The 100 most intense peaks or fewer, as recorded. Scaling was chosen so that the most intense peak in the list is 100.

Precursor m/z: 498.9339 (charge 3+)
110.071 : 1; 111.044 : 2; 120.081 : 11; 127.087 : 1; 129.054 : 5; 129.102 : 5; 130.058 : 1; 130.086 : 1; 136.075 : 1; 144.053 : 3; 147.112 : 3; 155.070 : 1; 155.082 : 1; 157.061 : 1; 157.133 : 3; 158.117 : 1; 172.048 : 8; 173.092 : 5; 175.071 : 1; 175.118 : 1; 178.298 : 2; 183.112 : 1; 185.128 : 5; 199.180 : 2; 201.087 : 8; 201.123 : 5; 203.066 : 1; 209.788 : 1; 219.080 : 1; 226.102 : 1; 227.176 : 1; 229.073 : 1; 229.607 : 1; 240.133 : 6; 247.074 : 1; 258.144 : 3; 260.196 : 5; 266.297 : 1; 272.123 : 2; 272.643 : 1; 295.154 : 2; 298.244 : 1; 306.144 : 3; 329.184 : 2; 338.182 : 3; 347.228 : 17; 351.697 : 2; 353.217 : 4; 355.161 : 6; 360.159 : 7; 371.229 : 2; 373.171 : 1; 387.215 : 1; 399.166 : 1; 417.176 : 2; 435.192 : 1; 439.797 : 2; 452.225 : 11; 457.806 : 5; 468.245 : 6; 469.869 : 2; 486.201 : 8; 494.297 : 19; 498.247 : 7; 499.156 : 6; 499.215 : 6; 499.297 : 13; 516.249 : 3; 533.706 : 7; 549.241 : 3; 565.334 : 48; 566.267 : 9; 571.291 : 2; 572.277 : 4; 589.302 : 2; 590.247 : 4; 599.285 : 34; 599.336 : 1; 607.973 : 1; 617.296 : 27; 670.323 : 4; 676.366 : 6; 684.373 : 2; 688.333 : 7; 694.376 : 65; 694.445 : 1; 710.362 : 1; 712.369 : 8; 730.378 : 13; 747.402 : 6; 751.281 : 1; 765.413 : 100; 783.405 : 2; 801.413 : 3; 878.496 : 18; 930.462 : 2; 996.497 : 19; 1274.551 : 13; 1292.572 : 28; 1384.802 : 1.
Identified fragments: 147.11 y1 +K; 260.20 y2 +L; 347.23 y3 +S; 494.30 y4 +F; 565.33 y5 +A; 694.38 y6 +E; 765.41 y7 +A; 878.50 y8 +L; 258.14 b2 +EK; 373.17 b3 +D; 617.30 b5 +ML; 730.38 b6 +L; 801.41 b7 +A; 930.46 b8 +E; 129.10 y1-H2O; 130.09 y1-NH3; 676.37 y6-H2O; 747.40 y7-H2O; 240.13 b2-H2O; 355.16 b3-H2O; 486.20 b4-H2O; 599.29 b5-H2O; 712.37 b6-H2O; 783.41 b7-H2O; 566.27 b10-NH3^2; 589.30 a5; 157.13 int(LA-CO); 173.09 int(AE-CO); 183.11 int(SL-H2O); 185.13 int(LA); 199.18 int(LL-CO); 201.09 int(AE); 201.12 int(SL); 219.08 int(DM-CO); 227.18 int(LL); 247.07 int(DM); 272.12 int(AEA); 306.14 int(AFS); 360.16 int(DML); 120.08 imm. F
Putative peptide: EKDMLLAEAFSLK (very high, 99%)
Modifications: none; Intensity explained: 69%; Bonds covered: 10 of 12; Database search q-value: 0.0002; Protein: Unconventional myosin-XVIIIa (MYO18A, Q92614); Protein's organism: Homo sapiens; Observed mass: 1493.780 Da

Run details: Sampled organism(s): Homo sapiens. Affinity purification-mass spectrometry of Twin-Strep-tagged PD-1 expressed in Jurkat T cells to define the PD-1 interactome after contact with Raji B cells, with or without PD-L1 and the superantigen SEE. Cells were lysed before or 2 and 5 min after contact, with untagged PD-1 Jurkat cells as specificity controls, in three biological replicates. The runs here are peak lists from data-dependent runs used for spectral library building. Experimental condition: strain: Jurkat T cells with Raji B cells; material: cell lysate; extract: Strep-Tactin affinity purification of PD-1 complexes. The sample was digested using trypsin. Instrument: Orbitrap Fusion Lumos. Multiply charged fragments may be listed at their singly charged m/z, since the data were charge-deconvoluted.